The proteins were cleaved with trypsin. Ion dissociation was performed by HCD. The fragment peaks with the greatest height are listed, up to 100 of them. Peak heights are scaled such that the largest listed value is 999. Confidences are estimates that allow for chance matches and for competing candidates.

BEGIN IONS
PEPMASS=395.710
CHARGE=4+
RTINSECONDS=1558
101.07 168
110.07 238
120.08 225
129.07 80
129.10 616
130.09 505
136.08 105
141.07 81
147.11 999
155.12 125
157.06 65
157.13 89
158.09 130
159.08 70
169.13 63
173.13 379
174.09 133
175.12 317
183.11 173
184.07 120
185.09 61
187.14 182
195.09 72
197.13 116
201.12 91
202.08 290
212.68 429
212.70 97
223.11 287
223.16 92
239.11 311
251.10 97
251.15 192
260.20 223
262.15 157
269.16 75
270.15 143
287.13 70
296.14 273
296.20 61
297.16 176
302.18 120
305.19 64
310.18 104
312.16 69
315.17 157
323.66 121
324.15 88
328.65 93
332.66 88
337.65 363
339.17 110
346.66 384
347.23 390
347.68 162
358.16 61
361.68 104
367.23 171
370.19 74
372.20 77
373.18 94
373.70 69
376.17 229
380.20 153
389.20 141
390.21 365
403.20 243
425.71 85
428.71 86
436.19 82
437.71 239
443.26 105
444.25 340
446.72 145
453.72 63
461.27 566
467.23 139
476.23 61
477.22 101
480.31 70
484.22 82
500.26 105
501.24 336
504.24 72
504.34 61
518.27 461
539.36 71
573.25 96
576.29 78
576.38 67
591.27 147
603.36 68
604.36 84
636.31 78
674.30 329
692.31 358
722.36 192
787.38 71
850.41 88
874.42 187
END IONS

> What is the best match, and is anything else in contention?
THHTNTLSNINSIK (high, 99%)

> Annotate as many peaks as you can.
[(147.11, "y(1)"), (129.10, "y(1)-H2O"), (461.27, "y(4)"), (130.09, "y(1)-NH3"), (347.23, "y(3)"), (346.66, "b(6)²⁺"), (173.13, "LS-CO internal"), (337.65, "b(6)-H2O²⁺"), (692.31, "b(6)"), (444.25, "y(4)-NH3"), (674.30, "b(6)-H2O"), (239.11, "b(2)"), (202.08, "SN internal"), (296.14, "b(5)²⁺"), (403.20, "b(7)²⁺"), (437.71, "b(8)-H2O²⁺"), (110.07, "imm(H)"), (376.17, "b(3)"), (260.20, "y(2)"), (874.42, "b(8)-H2O"), (297.16, "LSN-H2O internal"), (183.11, "LS-H2O internal"), (315.17, "LSN internal"), (591.27, "b(5)"), (446.72, "b(8)²⁺"), (174.09, "SN-CO internal"), (184.07, "SN-H2O internal"), (443.26, "y(4)-H2O"), (477.22, "b(4)"), (573.25, "b(5)-H2O"), (201.12, "LS internal"), (787.38, "b(7)-H2O"), (287.13, "b(5)-H2O²⁺"), (358.16, "b(3)-H2O")]

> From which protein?
A-kinase anchor protein 11 (AKAP11, Q9UKA4, Homo sapiens), residues 506 to 519.

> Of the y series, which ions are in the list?
y1, y2, y3 and y4.

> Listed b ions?
b2, b3, b4, b5, b6, b7 and b8.

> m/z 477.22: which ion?
You are looking at b(4) at m/z 477.22, which corresponds to the first 4 residues (THHT), charge 1+.